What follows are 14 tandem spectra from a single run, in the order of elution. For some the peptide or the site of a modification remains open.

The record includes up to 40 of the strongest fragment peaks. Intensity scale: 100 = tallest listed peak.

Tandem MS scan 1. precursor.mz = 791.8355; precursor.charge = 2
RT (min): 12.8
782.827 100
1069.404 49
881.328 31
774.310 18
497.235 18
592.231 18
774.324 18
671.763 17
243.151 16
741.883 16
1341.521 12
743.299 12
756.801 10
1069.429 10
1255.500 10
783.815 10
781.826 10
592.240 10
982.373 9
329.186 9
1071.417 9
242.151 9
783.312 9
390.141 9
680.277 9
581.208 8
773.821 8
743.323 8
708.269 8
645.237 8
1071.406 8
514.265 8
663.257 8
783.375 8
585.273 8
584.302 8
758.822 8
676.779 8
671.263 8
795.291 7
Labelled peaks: y2 +Y(ph)K = 390.141, y4 +TT = 592.240, y7 +SSD = 881.328, y8 +T = 982.373, y9 +S = 1069.404, y12 +SGQ = 1341.521, y12^2 = 671.263, b2 +QL = 242.151, b3 +S = 329.186, b5 +GQ = 514.265, b5-NH3 = 497.235, p-H2O^2 = 782.827, p-NH3^2 = 783.312, p-NH3^2 13C = 783.815
Assignment: QLSGQSTSSDTTY(ph)K
Posterior probability: 98%
Other candidates: none close
Order taken from the database: Q1-L2, G4-Q5, S8-D10, Y13-K14

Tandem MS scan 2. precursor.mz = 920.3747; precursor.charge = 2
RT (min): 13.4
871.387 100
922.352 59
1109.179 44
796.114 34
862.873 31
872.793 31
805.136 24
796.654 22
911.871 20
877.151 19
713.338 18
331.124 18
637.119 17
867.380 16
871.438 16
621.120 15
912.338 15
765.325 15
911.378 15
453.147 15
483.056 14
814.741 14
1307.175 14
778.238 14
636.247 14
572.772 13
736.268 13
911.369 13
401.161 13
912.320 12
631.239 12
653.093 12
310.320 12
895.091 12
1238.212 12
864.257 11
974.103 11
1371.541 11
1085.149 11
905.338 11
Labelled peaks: y7 = 713.338, y16^2 = 862.873, b3 +DSQ = 331.124, p-H3PO4^2 = 871.387, p-H2O^2 = 911.369, p-NH3^2 = 911.871
Assignment: DSQS(ph)ASGEERPPEADGK
Posterior probability: 30%
Other candidates: DSQSAS(ph)GEERPPEADGK - 25%
The fragments leave the site open.

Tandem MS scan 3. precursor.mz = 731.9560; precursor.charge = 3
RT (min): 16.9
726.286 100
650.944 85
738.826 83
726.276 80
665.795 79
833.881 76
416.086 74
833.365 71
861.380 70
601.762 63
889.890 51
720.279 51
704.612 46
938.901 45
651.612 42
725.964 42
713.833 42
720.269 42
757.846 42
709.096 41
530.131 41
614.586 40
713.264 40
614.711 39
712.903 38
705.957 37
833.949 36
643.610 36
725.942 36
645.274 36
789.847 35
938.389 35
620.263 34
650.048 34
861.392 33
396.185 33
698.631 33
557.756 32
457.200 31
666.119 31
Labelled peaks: y9^2 = 557.756, y12^2 +FQS = 738.826, y15^2 +GST = 861.380, y16^2 +G = 889.890, y18^3 +GD = 650.944, b3 +Y(ph)GD = 416.086, b5 +GG = 530.131, y17-H2O^2 = 938.389, y17-NH3^2 = 938.901, p-H2O^3 = 725.942, p-NH3^3 = 726.276
Assignment: Y(ph)GDGGSTFQSTTGHC(cam)VHM(ox)R
Posterior probability: 90%
Other candidates: none close
Order taken from the database: G2-D3, S6-T7, F8-S10, T11-R19

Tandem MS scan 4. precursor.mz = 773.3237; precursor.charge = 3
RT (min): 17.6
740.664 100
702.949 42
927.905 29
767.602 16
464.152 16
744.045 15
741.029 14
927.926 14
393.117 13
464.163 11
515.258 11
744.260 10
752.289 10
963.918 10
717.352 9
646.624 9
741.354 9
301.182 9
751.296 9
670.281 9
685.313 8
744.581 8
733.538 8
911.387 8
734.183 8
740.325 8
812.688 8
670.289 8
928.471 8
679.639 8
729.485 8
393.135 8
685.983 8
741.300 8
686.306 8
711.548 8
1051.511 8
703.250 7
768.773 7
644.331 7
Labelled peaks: y3 +PGK = 301.182, y6 +SQQ = 644.331, y9^2 +NRD = 515.258, y16^2 = 927.905, b3 +S(ph)PQ = 393.117, b4 +A = 464.152, y7-H2O = 741.354, p-H3PO4^3 = 740.664
Assignment: S(ph)PQAPDPEEEENRDSQQPGK
Posterior probability: 90%
Other candidates: none close
Order taken from the database: S1-Q3, P5-E11, N12-D14, S15-Q17, P18-K20

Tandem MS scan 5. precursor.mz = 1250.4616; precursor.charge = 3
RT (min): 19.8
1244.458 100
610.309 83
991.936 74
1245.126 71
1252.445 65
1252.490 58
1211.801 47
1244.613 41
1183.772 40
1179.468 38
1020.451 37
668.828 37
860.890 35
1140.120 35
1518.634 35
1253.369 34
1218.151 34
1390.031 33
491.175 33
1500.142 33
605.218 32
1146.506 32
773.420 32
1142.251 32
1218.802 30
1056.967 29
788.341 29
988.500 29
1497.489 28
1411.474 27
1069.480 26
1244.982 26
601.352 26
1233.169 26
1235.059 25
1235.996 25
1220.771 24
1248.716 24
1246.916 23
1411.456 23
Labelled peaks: y5 = 601.352, y7 +TA = 773.420, y9 +SQ = 988.500, y12^2 +GSS = 610.309, y16^2 = 860.890, y18^2 +FD = 991.936, y19^2 +G = 1020.451, p-H2O^3 = 1244.458
Assignment: NSC(cam)QDS(ph)EADEETS(ph)PGFDEQEDGSSSQTANKPSR
Posterior probability: 20%
Other candidates: NS(ph)C(cam)QDSEADEETS(ph)PGFDEQEDGSSSQTANKPSR - 20%; NSC(cam)QDSEADEET(ph)S(ph)PGFDEQEDGSSSQTANKPSR - 10%
The fragments leave the site open.

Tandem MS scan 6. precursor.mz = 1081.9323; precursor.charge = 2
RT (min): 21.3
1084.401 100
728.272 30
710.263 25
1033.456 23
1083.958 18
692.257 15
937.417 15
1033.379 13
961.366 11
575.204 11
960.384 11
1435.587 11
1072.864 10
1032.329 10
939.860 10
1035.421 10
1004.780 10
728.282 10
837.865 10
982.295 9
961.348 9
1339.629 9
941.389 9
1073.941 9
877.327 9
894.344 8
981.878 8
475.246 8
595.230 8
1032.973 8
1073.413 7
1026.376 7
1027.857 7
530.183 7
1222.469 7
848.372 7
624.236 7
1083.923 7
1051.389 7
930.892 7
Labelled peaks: y5 = 475.246, y14 = 1435.587, b7 = 728.272, y17-H3PO4^2 = 837.865, b7-H2O = 710.263, b9-H2O = 894.344, b12-H2O = 1222.469, p-NH3^2 = 1073.413
Assignment: STDSSSYPSPC(cam)ASPS(ph)PPSSGK
Posterior probability: 25%
Other candidates: STDSSSYPSPC(cam)AS(ph)PSPPSSGK - 20%; STDSSSYPS(ph)PC(cam)ASPSPPSSGK - 10%
The fragments leave the site open.

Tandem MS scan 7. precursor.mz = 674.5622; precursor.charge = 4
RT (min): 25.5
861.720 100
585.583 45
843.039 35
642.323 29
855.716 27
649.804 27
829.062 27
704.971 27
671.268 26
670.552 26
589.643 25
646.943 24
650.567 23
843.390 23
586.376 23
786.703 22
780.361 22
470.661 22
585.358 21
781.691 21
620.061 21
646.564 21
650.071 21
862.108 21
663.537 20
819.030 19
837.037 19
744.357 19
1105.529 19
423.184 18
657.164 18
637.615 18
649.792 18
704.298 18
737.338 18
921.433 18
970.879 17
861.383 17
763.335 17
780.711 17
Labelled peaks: y5 = 585.358, y20^2 = 1105.529, y21^3 +E = 780.361, y24^3 +GAD = 861.383, b14^2 = 737.338, b18^3 = 646.943, b20^3 +GD = 704.298, p-H3PO4^4 = 650.071
Assignment: LGADESEEEGRRGSLS(ph)NAGDPEIVK
Posterior probability: 75%
Other candidates: LGADESEEEGRRGS(ph)LSNAGDPEIVK - 5%; LGADES(ph)EEEGRRGSLSNAGDPEIVK - 5%
The fragments leave the site open.

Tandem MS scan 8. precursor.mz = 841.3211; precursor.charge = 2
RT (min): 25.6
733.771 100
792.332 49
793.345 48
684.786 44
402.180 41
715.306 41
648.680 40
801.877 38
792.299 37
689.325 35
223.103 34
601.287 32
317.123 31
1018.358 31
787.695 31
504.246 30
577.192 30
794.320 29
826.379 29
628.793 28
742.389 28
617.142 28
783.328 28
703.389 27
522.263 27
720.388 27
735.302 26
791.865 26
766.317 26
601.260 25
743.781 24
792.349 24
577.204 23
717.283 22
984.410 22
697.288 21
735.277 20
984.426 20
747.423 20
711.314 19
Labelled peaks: y4 = 522.263, y8 = 984.426, y11^2 +WES(ph) = 733.771, b3 +SQW = 402.180, y11-H3PO4^2 = 684.786, b6-H3PO4 = 697.288, p-H3PO4^2 = 792.332
Assignment: SQWES(ph)PSPT(ph)PSYR
Posterior probability: 40%
Other candidates: SQWES(ph)PS(ph)PTPSYR - 40%
The fragments leave the site open.

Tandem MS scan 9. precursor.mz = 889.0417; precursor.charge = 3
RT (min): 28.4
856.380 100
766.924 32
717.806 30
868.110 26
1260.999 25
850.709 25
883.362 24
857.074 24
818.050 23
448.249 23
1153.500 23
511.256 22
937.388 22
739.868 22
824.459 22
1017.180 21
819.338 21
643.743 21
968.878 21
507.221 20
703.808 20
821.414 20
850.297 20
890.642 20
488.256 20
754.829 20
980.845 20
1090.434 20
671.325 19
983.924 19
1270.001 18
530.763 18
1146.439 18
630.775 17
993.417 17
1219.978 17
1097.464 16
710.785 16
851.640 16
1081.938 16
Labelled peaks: y18^2 = 1090.434, b13^2 = 754.829, b14^2 +E = 819.338, y17-H3PO4^2 = 983.924, y18-NH3^2 = 1081.938, y19-NH3^2 = 1146.439, b7-H2O = 824.459, b8-H2O^2 = 448.249, b20-H3PO4^2 = 1153.500, p-H3PO4^3 = 856.380, p-NH3^3 = 883.362
Assignment: KVEEDLKADEPS(ph)SEES(ph)DLEIDK
Posterior probability: 25%
Other candidates: KVEEDLKADEPSS(ph)EES(ph)DLEIDK - 25%; KVEEDLKADEPS(ph)S(ph)EESDLEIDK - 10%
The fragments leave the site open.

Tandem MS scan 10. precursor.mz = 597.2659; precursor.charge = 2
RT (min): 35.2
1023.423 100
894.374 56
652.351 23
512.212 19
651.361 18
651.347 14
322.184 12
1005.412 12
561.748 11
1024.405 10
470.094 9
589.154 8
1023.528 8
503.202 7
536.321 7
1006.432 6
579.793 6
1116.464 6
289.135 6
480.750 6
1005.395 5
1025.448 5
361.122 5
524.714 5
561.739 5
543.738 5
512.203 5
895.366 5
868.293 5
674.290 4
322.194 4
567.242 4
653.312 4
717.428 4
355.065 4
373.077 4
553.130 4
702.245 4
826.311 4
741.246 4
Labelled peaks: y2 +FR = 322.184, y4 +TL = 536.321, y5 +D = 651.347, y6 +Y(ph) = 894.374, y7 +E = 1023.423, y7^2 = 512.212, y8^2 +V = 561.748, y7-H2O = 1005.412, y7-H2O^2 = 503.202, b6-H2O = 741.246, internal EY(ph) = 373.077, internal EY(ph)DT = 589.154
Assignment: AVEY(ph)DTLFR
Posterior probability: 99%
Other candidates: none close
Order taken from the database: T6-L7, F8-R9

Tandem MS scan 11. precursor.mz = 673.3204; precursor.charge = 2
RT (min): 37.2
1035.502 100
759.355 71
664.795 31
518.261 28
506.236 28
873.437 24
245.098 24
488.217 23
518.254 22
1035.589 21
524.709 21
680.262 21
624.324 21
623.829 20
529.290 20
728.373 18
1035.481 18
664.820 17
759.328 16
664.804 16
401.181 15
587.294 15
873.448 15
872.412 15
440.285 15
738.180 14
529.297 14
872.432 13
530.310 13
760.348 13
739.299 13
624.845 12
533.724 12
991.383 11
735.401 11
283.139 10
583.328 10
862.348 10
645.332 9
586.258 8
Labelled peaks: y5 = 529.297, y7 +DD = 759.355, y8 +I = 872.432, y9 +Y = 1035.502, y9^2 = 518.254, b4 = 587.294, a2 = 283.139, p-NH3^2 = 664.804
Assignment: FYYIDDPDGLK
Posterior probability: 90%
Other candidates: none close
Order taken from the database: F1-Y2, P7-K11

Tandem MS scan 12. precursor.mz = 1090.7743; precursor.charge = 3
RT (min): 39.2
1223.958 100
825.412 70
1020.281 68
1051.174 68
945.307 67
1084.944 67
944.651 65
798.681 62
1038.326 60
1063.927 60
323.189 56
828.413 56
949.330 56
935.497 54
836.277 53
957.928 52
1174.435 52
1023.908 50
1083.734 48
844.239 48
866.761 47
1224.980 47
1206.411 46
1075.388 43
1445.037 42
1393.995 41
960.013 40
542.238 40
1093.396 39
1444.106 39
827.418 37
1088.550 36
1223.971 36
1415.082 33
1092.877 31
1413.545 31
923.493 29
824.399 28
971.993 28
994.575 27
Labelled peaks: y6 = 824.399, y7 +V = 923.493, y24^2 = 1413.545, b5 = 542.238, b21^2 = 1174.435, b22^2 +V = 1223.958, b24^2 +PY(ph) = 1393.995
Assignment: TDEVPAGGSRSEAEDEDDEDY(ph)VPY(ph)VPLR
Posterior probability: 25%
Other candidates: TDEVPAGGSRS(ph)EAEDEDDEDYVPY(ph)VPLR - 15%; TDEVPAGGS(ph)RSEAEDEDDEDYVPY(ph)VPLR - 15%
The fragments leave the site open.

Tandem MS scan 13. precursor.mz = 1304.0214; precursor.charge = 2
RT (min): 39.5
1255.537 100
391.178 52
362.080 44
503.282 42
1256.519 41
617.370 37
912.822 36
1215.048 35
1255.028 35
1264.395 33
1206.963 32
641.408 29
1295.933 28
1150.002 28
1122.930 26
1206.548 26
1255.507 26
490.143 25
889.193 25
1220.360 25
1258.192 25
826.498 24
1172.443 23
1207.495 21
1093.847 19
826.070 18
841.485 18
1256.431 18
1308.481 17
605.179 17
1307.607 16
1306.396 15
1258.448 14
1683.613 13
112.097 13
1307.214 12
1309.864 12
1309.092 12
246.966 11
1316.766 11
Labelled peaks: y5 = 503.282, y8 +PLL = 826.498, y22^2 = 1206.963, b3 +HGS(ph) = 362.080, b5 +GA = 490.143, b6 +D = 605.179, p-H3PO4^2 = 1255.028, p-H3PO4^2 13C = 1255.537
Assignment: HGS(ph)GADSDY(ph)ENTQSGDPLLGLEGK
Posterior probability: 55%
Other candidates: HGS(ph)GADS(ph)DYENTQSGDPLLGLEGK - 10%; HGS(ph)GADSDYENTQS(ph)GDPLLGLEGK - 10%
The fragments leave the site open.

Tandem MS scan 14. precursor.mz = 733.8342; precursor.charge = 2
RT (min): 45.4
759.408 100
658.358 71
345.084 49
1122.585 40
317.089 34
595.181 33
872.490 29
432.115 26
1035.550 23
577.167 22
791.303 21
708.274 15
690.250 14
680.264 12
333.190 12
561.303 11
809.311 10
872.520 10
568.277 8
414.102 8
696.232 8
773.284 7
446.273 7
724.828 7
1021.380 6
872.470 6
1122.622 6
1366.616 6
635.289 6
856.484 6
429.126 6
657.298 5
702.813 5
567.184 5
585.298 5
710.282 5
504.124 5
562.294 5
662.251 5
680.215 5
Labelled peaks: y2 +WK = 333.190, y3 +L = 446.273, y4 +D = 561.303, y5 +P = 658.358, y6 +T = 759.408, y7 +L = 872.490, y8 +Y = 1035.550, y9 +S = 1122.585, b2 +TY(ph) = 345.084, b3 +S = 432.115, b4 +Y = 595.181, b5 +L = 708.274, b6 +T = 809.311, b8 +PD = 1021.380, b3-H2O = 414.102, b4-H2O = 577.167, b5-H2O = 690.250, b6-H2O = 791.303, a2 = 317.089, a4 = 567.184, p-H2O^2 = 724.828
Assignment: TY(ph)SYLTPDLWK
Posterior probability: 99%
Other candidates: none close
Order taken from the database: T1-Y2, W10-K11

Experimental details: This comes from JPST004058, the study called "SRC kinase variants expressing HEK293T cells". Biological source: Homo sapiens. The sample: strain: HEK293T; material: cell lysate; extract: TiO2 phosphopeptide enrichment. Protein cleavage by trypsin.